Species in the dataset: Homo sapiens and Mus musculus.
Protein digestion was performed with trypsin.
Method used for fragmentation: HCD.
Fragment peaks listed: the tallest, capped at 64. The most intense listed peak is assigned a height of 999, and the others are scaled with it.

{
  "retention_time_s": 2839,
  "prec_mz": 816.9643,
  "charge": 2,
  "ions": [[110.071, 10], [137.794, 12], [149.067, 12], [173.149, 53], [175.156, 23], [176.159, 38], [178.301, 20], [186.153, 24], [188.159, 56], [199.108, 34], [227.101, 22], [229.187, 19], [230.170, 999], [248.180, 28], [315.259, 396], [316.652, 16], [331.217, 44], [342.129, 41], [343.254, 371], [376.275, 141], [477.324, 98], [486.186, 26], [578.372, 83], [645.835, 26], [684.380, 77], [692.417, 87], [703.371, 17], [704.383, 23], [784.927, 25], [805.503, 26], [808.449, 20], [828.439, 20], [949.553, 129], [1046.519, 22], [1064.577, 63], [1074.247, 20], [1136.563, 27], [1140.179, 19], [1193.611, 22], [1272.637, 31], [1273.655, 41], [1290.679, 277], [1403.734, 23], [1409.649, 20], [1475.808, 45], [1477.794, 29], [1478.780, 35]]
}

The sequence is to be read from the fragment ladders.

Charge 2+ and m/z 816.9643 put the neutral mass of the precursor at 1631.914 Da.

Starting from water plus a proton (19.018), the y series reads from the C-terminus:
y1 376.275: +357.257 = K(+229.16)
y2 477.324: +101.049 = T
y3 578.372: +101.048 = T
y4 692.417: +114.045 = N
y5 805.503: +113.086 = L/I
y7 949.553: +144.050 = a gap that may be G + S (this step gives no order)
y8 1064.577: +115.024 = D
y9 1193.611: +129.034 = E
y10 1290.679: +97.068 = P
Gap from the last y ion to MH+: 342.24 = L/I with the terminal +229.16

b ions read from the N-terminal end; the starting point is a proton (1.007):
b1 343.254: +342.247 = L/I with the terminal +229.16
b 684.380: +341.126 = a gap, not read here
b 828.439: +144.059 = a gap that may be G + S (this step gives no order)

What the steps support is [+229.1629]-LPED[gap 144.059]LNTTK[+229.1629]; they leave the rest open. Each L may be isoleucine.

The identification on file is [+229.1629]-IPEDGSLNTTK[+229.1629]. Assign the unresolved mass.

The gap of 144.059 is GS, calculated 144.053.
The peptide's calculated mass is 1631.914 Da.

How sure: secure, 99%
Peak labels: 199.108 = int(PE-28); 227.101 = int(PE); 230.170 = cleaved tag; 315.259 = a1; 342.129 = int(PED); 343.254 = b1; 376.275 = y1; 477.324 = y2; 486.186 = int(PEDGS); 578.372 = y3; 645.835 = y10(2+); 684.380 = b4; 692.417 = y4; 805.503 = y5; 808.449 = precursor-17(2+); 828.439 = b6; 949.553 = y7; 1064.577 = y8; 1193.611 = y9; 1273.655 = y10-17; 1290.679 = y10